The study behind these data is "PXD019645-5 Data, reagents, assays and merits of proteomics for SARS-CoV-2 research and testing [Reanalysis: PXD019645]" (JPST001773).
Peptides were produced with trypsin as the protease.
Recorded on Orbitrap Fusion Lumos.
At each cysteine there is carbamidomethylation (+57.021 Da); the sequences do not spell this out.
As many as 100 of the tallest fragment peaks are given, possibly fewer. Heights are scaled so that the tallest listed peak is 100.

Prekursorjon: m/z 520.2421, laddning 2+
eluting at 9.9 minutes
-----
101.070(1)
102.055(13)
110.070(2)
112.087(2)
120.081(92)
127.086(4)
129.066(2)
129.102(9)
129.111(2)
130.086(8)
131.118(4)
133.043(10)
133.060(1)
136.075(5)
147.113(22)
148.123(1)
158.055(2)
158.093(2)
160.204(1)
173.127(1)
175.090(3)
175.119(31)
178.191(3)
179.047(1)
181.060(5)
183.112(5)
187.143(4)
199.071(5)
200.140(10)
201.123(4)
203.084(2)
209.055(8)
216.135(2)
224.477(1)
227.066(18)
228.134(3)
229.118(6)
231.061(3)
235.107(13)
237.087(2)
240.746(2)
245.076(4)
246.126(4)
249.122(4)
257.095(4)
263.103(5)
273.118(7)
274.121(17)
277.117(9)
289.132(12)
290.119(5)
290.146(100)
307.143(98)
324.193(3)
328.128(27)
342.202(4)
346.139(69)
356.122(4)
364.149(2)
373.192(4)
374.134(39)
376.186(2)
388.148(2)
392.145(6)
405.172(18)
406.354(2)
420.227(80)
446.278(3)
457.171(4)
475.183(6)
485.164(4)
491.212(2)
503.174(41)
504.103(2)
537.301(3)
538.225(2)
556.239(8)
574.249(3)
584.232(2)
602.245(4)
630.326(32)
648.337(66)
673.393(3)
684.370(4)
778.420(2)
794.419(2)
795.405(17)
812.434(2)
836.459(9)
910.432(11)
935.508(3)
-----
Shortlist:
#1 EDFVEICK (near certain)
PTMs: only the fixed ones
Elemental formula: C45H70N10O16S
Theoretical neutral mass: 1038.4692 Da
Bonds covered: 7 of 7
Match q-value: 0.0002
Neutral mass: 1038.470 Da
Fragment ions: 147.11 = y1+ | 307.14 = y2+ | 420.23 = y3+ | 648.34 = y5+ | 795.41 = y6+ | 910.43 = y7+ | 245.08 = b2+ | 392.15 = b3+ | 491.21 = b4+ | 129.10 = y1-H2O+ | 130.09 = y1-NH3+ | 289.13 = y2-H2O+ | 290.12 = y2-NH3+ | 630.33 = y5-H2O+ | 227.07 = b2-H2O+ | 374.13 = b3-H2O+ | 602.25 = b5-H2O+ | 102.06 = a1+ | 364.15 = a3+ | 201.12 = int VE-CO | 229.12 = int VE | 235.11 = int DF-CO | 246.13 = int IC-CO | 263.10 = int DF | 274.12 = int IC | 324.19 = int VEI-H2O | 342.20 = int VEI | 376.19 = int FVE | 120.08 = imm F | 133.04 = imm C(cam)